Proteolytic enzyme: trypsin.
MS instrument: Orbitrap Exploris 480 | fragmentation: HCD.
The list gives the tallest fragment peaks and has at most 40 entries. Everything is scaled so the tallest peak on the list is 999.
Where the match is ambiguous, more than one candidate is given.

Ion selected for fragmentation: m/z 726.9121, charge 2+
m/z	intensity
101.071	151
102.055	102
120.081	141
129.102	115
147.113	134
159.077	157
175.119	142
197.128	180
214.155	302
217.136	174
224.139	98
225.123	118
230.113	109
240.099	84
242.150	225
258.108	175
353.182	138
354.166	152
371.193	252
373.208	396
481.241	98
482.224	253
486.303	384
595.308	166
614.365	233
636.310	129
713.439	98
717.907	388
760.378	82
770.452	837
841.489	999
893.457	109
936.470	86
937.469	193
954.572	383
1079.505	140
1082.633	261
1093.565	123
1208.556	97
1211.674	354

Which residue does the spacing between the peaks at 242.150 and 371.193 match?
Observed difference: 129.043. Matching residue: glutamate (E). Residue mass: 129.043.

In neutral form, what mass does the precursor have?
M = (m/z − 1.00728) × 2 = 1451.810 Da.

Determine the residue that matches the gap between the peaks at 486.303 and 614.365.
The residue mass of glutamine (Q) is 128.059, which matches the gap of 128.062.

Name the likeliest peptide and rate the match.
QLEQLAGVQPTLR
ID confidence: high
Next best: none in contention

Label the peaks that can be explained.
175.119	y1 +R
486.303	y4 +PTL
614.365	y5 +Q
770.452	y7 +GV
841.489	y8 +A
954.572	y9 +L
1082.633	y10 +Q
1211.674	y11 +E
242.150	b2 +QL
371.193	b3 +E
224.139	b2-H2O
225.123	b2-NH3
353.182	b3-H2O
354.166	b3-NH3
481.241	b4-H2O
482.224	b4-NH3
595.308	b5-NH3
101.071	a1
214.155	a2
717.907	precursor-H2O++
230.113	internal-EQ-CO
240.099	internal-EQ-H2O
258.108	internal-EQ
102.055	imm E

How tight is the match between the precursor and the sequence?
Computed m/z 726.9121, giving 0.0 ppm error.

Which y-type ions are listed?
y1, y4, y5, y7, y8, y9, y10 and y11.

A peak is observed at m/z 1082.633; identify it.
The peak at m/z 1082.633 is the ion y10, which here means the last 10 residues (QLAGVQPTLR), charge 1+.

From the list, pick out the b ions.
b2 and b3.